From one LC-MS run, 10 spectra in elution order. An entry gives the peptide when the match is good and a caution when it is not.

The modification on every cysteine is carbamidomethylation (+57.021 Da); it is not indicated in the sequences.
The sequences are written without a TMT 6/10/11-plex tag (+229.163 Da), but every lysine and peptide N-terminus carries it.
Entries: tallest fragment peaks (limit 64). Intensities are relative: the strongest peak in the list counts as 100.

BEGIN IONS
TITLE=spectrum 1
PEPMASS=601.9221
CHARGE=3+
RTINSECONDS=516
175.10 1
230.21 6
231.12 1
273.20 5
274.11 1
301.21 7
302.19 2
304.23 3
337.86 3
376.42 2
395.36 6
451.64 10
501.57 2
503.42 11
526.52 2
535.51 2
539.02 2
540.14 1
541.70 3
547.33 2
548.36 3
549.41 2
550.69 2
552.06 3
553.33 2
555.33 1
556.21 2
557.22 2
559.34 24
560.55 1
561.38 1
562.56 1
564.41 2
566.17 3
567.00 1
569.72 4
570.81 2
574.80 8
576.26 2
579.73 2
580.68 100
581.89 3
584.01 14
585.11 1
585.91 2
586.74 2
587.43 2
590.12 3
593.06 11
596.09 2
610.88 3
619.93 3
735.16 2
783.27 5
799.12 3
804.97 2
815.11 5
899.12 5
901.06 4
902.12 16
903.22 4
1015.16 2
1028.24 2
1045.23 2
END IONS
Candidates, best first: {"CM[Oxidation]M[Oxidation]DTDDEVRDR": "highly likely"}
Theoretical neutral mass: 1802.7436 Da | Explained intensity: 6% | Order not shown by the fragments: C1-D4, T5-D6, E8-R12
Fragment annotation:
y(8)++ 503.42
y(6)++ 395.36
y(5)++ 337.86
b(4) 799.12

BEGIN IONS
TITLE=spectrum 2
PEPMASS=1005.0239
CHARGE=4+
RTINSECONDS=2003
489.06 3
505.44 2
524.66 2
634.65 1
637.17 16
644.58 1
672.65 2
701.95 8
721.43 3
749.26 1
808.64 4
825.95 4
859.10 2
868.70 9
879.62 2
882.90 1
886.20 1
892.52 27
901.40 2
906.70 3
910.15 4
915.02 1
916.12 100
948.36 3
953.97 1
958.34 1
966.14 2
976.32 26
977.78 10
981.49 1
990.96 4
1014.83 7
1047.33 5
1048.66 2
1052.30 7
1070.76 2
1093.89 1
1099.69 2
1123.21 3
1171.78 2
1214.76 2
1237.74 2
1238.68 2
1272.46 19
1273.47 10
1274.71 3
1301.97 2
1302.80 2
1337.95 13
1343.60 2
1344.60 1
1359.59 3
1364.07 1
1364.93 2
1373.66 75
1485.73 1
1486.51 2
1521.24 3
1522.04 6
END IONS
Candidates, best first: {"AGETPSEEKKGEGDAATEQAAPQAPASSEEK": "almost certain"}
Theoretical neutral mass: 4016.0634 Da | Explained intensity: 72% | Order not shown by the fragments: A1-A16, T17-Q19, P22-Q23, P25-K31
Fragment annotation:
b(21)+++ 916.12
b(21)++ 1373.66
b(11)-H2O++ or b(20)+++ 892.52
y(7) 976.32
y(10) 1272.46
y(10)++ 637.17
b(20)++ 1337.95
y(10) isotope 1273.47
b(19)+++ 868.70
y(8) 1047.33
b(24)++ 1521.24
b(16)++ 1123.21
a(9) 1359.59
y(11) 1343.60
y(11) isotope 1344.60

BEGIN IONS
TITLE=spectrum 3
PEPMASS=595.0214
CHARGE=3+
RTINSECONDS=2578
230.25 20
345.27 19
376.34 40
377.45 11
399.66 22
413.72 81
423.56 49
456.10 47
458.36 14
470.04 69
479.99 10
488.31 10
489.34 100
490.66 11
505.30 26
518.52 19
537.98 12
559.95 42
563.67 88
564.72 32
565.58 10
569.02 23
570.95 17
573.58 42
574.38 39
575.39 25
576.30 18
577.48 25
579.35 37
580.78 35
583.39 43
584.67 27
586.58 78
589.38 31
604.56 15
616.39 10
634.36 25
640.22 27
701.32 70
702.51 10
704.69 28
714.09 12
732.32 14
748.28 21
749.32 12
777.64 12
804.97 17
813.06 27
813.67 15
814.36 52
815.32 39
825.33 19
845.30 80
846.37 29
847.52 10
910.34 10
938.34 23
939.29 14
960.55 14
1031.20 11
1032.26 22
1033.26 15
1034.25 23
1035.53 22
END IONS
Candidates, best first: {"RTLPQLPNEEK": "almost certain"}
Theoretical neutral mass: 1782.0405 Da | Explained intensity: 32% | Order not shown by the fragments: R1-Q5
Fragment annotation:
b(5)++ 413.72
y(5) 845.30
b(6)++ 470.04
y(5)++ 423.56
y(1) 376.34
precursor-H2O+++ 589.38
y(5) isotope 846.37
b(10)++ 704.69
y(2) 505.30
y(3) 634.36
b(7) 1035.53
y(4) 748.28
b(5) 825.33
b(7)++ 518.52
y(4) isotope 749.32
y(1) isotope 377.45
y(2)-NH3 488.31
y(6)++ 479.99
y(3)-H2O 616.39

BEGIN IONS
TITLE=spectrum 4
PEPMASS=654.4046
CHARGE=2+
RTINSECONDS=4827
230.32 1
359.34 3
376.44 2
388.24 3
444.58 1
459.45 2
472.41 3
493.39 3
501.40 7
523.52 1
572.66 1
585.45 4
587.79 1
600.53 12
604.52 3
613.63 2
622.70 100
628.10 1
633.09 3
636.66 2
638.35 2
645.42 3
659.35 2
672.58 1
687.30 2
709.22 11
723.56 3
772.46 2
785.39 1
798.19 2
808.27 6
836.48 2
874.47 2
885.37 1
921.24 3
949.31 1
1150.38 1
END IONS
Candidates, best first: {"EIISLM[Oxidation]K": "highly likely"}
Theoretical neutral mass: 1306.7936 Da | Explained intensity: 8% | Order not shown by the fragments: E1-I2, L5-K7
Fragment annotation:
b(3) 585.45
b(2) 472.41
y(4) 723.56
precursor-H2O++ 645.42
y(3) 636.66

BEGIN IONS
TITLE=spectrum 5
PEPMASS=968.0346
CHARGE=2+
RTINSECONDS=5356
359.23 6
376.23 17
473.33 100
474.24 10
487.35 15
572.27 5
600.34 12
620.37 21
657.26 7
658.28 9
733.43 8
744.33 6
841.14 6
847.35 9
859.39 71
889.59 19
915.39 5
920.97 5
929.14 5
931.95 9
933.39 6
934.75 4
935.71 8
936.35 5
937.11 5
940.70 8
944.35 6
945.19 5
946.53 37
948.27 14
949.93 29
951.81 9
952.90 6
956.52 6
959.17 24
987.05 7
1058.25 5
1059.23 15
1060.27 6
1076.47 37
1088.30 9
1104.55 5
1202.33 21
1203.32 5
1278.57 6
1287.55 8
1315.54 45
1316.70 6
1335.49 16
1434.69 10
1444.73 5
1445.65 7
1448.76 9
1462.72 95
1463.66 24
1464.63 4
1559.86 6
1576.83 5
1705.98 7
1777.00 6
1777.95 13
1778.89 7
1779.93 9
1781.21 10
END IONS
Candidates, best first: {"EQLGSDQTNLFPK": "almost certain"}
Theoretical neutral mass: 1934.0515 Da | Explained intensity: 68% | Order not shown by the fragments: none
Fragment annotation:
y(2) 473.33
b(11) 1462.72
b(6) 859.39
b(10) 1315.54
y(7) 1076.47
precursor-H2O++ 959.17
b(11) isotope 1463.66
b(9) 1202.33
y(3) 620.37
y(1) 376.23
y(10) 1335.49
b(2) 487.35
y(6) 948.27
b(3) 600.34
a(11) 1434.69
y(2) isotope 474.24
b(8) 1088.30
y(5) 847.35
y(11) 1448.76
a(10) 1287.55
y(4) 733.43
b(11)-NH3 1445.65
b(4) 657.26
b(5) 744.33
y(9) 1278.57
b(10) isotope 1316.70
b(11)-H2O 1444.73
y(12) 1576.83
b(9) isotope 1203.32
a(3) 572.27

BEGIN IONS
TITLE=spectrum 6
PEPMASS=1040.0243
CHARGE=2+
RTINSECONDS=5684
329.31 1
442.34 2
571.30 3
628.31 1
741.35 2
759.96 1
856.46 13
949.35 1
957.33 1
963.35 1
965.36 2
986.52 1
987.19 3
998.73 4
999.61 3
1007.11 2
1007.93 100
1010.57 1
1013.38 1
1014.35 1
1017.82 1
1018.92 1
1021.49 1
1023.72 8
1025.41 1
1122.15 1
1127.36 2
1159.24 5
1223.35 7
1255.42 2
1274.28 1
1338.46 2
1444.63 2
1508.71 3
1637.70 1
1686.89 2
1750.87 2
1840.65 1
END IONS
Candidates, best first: {"VIEGLDTGLQGM[Oxidation]CVGER": "almost certain"}
Theoretical neutral mass: 2078.0339 Da | Explained intensity: 15% | Order not shown by the fragments: V1-E3, G4-D6, T7-Q10, G11-R17
Fragment annotation:
b(6) 856.46
y(11) 1223.35
y(14) 1508.71
b(3) 571.30
b(10) 1255.42

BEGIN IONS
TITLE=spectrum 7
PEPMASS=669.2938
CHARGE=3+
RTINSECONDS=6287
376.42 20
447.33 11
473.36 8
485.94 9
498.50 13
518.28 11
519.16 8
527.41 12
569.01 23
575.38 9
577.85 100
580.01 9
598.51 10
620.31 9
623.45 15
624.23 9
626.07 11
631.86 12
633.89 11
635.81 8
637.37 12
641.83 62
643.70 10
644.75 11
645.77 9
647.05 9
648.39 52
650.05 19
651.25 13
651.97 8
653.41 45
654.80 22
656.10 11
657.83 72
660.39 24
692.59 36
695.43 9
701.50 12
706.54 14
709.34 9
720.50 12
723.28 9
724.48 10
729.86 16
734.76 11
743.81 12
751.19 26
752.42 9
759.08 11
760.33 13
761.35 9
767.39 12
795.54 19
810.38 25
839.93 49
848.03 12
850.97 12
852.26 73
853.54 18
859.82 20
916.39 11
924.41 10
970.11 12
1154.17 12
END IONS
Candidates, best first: {"FSLDCPSCDM[Oxidation]MELR": "more likely than not", "FSLDCPSCDMM[Oxidation]ELR": "less likely"}
Positional isomers that this scan does not fully resolve.
Fragment annotation, taking the likeliest candidate:
y(9)++ 577.85
b(5) 852.26
y(10)++ 657.83
b(4) 692.59
y(6) 810.38
b(11)++ 795.54
b(10)++ 729.86
b(13)++ 916.39
y(7)++ 485.94
y(5) 695.43

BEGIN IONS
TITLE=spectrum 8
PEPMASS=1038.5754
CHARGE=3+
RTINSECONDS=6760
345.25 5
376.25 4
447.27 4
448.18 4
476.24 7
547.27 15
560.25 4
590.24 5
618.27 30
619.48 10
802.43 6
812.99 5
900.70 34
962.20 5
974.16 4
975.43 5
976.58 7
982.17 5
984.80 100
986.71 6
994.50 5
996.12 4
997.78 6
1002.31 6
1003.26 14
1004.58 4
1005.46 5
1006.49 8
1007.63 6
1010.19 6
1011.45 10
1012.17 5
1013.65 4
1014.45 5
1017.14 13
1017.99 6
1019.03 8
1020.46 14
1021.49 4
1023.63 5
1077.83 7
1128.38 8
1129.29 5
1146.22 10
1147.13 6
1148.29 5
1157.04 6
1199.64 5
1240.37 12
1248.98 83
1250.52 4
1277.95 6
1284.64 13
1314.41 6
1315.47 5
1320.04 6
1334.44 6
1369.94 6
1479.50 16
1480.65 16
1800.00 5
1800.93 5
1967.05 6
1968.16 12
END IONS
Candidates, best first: {"DMAAPGTSSVPAPTAGNAEKLEIAK": "highly likely"}
Theoretical neutral mass: 3112.7047 Da | Explained intensity: 54% | Order not shown by the fragments: D1-M2, P5-S8, S9-V10, P11-A12, P13-K20, L21-E22
Fragment annotation:
y(15)++ 984.80
y(21)++ 1248.98
y(13)++ 900.70
b(4) 618.27
b(3) 547.27
y(22)++ 1284.64
y(15) 1968.16
b(2) 476.24
y(17)++ 1077.83
y(23)++ 1320.04
b(23)++ 1334.44
b(22)++ 1277.95
y(5) 802.43
b(24)++ 1369.94
y(13) 1800.00
y(13) isotope 1800.93
y(1) 376.25
y(3) 560.25
y(2) 447.27
a(2) 448.18

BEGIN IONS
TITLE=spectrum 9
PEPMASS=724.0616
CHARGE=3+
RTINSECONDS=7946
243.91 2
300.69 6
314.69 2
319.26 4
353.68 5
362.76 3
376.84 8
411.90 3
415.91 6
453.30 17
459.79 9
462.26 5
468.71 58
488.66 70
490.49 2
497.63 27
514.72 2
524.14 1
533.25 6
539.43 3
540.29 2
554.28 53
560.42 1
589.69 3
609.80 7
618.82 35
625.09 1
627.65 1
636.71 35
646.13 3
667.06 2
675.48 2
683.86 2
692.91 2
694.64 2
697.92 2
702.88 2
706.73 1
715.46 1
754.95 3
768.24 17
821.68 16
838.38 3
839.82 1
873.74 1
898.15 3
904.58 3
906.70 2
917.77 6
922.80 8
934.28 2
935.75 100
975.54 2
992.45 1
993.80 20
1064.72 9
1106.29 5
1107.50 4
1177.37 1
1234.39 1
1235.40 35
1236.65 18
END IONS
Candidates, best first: {"SEYLVTALEPDSPYK": "almost certain"}
Theoretical neutral mass: 2169.1611 Da | Explained intensity: 72% | Order not shown by the fragments: S1-V5, P10-S12
Fragment annotation:
y(6) 935.75
b(7)-H2O++ 488.66
y(6)++ 468.71
b(8)++ 554.28
y(3) 636.71
b(9)++ 618.82
b(7)++ 497.63
b(7) 993.80
b(12)++ 768.24
b(5) 821.68
y(7) 1064.72
b(6) 922.80
y(7)++ 533.25
y(6)-H2O 917.77
y(2) 539.43
y(8)++ 589.69
b(14)++ 898.15
y(10)++ 675.48

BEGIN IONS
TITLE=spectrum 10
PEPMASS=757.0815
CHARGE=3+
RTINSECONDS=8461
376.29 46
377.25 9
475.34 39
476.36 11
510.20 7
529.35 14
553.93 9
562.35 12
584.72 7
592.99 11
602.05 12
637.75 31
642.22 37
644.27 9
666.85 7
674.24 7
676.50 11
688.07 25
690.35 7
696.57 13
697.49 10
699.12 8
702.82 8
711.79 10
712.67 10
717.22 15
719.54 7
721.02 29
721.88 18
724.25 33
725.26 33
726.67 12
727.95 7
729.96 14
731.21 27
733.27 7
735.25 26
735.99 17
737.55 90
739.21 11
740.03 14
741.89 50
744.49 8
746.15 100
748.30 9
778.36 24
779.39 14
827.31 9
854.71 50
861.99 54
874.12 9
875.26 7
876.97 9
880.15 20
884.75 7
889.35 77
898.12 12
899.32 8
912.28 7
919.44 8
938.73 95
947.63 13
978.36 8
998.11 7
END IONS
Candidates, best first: {"DLAENFVTTATVDTSVK": "highly likely"}
Theoretical neutral mass: 2268.2255 Da | Explained intensity: 35% | Order not shown by the fragments: D1-A3, E4-F6, V7-V12, D13-T14
Fragment annotation:
b(16)-H2O++ 938.73
b(12)-H2O++ 737.55
b(14)++ 854.71
y(1) 376.29
y(2) 475.34
b(11)-H2O++ 688.07
y(5) 778.36
y(5) isotope 779.39
b(3) 529.35
b(16)++ 947.63
y(3) 562.35
b(9)-H2O++ 602.05
y(2) isotope 476.36
y(1) isotope 377.25
b(6) 919.44
y(11)-H2O++ 666.85

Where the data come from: Derived from Homo sapiens. Peptides were produced with trypsin as the protease. Data were collected with CID fragmentation on Orbitrap Fusion. Fragment tolerance: 0.5 m/z.